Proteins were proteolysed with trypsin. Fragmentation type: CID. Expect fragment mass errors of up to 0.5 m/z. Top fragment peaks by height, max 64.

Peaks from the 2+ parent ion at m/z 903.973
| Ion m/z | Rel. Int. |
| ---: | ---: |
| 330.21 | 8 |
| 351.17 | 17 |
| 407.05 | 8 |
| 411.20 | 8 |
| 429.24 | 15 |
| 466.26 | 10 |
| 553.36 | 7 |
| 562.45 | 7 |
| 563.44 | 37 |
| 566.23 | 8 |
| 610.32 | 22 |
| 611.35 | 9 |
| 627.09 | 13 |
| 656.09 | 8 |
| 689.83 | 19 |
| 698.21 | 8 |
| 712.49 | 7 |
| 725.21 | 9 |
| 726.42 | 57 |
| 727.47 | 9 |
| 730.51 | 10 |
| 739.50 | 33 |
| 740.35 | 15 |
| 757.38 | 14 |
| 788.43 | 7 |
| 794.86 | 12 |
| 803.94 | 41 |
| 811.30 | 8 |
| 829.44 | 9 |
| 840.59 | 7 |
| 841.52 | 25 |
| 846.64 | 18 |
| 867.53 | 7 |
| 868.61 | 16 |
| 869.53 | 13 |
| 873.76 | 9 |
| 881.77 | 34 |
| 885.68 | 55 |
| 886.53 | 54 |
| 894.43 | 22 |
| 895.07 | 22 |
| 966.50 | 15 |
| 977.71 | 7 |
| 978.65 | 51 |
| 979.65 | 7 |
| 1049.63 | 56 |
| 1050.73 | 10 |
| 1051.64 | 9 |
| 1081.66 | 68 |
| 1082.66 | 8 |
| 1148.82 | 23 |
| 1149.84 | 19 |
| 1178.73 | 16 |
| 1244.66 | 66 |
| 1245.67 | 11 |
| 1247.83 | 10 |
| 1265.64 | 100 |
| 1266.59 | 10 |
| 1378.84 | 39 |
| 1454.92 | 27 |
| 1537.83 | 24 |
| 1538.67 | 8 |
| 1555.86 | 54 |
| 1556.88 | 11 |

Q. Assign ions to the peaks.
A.
466.26,y_4
563.44,y_5
726.42,y_6
841.52,y_7
978.65,y_8
1049.63,y_9
1178.73,y_10
1265.64,y_11
1378.84,y_12
739.50,y_13++
803.94,y_14++
330.21,b_3
429.24,b_4
829.44,b_8
966.50,b_9
1081.66,b_10
1244.66,b_11
1454.92,b_13
1555.86,b_14
411.20,b_4-H2O
1537.83,b_14-H2O
730.51,a_7
895.07,prec-H2O++
727.47,y_6 M+1
979.65,y_8 M+1
1050.73,y_9 M+1
1082.66,b_10 M+1
1245.67,b_11 M+1
1266.59,y_11 M+1
1538.67,b_14-H2O M+1
1556.88,b_14 M+1

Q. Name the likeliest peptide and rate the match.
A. SIEVISEAHDYPITPK[Label:13C(6)15N(2)], probability 99%

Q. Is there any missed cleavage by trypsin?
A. None present.